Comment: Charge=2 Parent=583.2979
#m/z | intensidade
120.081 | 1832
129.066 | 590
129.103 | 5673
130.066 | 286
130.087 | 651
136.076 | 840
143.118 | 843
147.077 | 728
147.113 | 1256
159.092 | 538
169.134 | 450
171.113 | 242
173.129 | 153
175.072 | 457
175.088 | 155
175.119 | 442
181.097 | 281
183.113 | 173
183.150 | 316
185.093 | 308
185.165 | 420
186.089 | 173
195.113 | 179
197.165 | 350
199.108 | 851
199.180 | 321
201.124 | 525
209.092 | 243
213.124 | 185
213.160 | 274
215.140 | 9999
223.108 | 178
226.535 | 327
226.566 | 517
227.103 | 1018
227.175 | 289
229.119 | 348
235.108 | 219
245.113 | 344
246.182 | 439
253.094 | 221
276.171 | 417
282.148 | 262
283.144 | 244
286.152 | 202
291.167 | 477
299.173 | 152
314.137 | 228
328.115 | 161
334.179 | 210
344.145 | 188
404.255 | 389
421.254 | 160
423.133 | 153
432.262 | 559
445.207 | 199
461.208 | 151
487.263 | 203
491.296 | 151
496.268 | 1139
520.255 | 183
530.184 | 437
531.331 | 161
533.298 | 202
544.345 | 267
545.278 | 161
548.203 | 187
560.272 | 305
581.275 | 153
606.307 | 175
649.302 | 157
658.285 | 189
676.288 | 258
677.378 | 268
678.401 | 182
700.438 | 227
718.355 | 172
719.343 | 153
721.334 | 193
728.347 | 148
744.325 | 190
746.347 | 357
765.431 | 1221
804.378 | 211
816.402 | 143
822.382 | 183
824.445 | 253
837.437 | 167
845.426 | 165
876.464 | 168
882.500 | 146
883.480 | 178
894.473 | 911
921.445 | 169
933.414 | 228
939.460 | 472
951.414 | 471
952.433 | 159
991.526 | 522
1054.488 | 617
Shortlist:
1) SSPESFVWVK | confident, 99%
Modifications: none
Molecular formula: C55H80N12O16
Bond coverage: 8 of 9
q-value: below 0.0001
Measured neutral mass: 1164.581 Da
Cleavage: one end was not made by the enzyme
Residues the ladder does not order: none
Fragment ions: y1-H2O at 129.103, immonium F at 120.081, y1 at 147.113, y6 at 765.431, y8^2 at 496.268, y7 at 894.473, a2 at 147.077, y1-NH3 at 130.087, y3 at 432.262, immonium W at 159.092, y8 at 991.526, b2 at 175.072, y2 at 246.182, PESFV internal at 560.272, SPE internal at 314.137, SFV internal at 334.179, y8-H2O^2 at 487.263, SFVW internal at 520.255, y5 at 678.401, y7-H2O at 876.464, y4 at 531.331, PESF internal at 461.208

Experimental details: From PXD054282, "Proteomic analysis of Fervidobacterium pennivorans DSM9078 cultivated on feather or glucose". Sampled organism(s): Fervidobacterium pennivorans DSM 9078. Enzyme: trypsin. MS instrument: Orbitrap Exploris 480.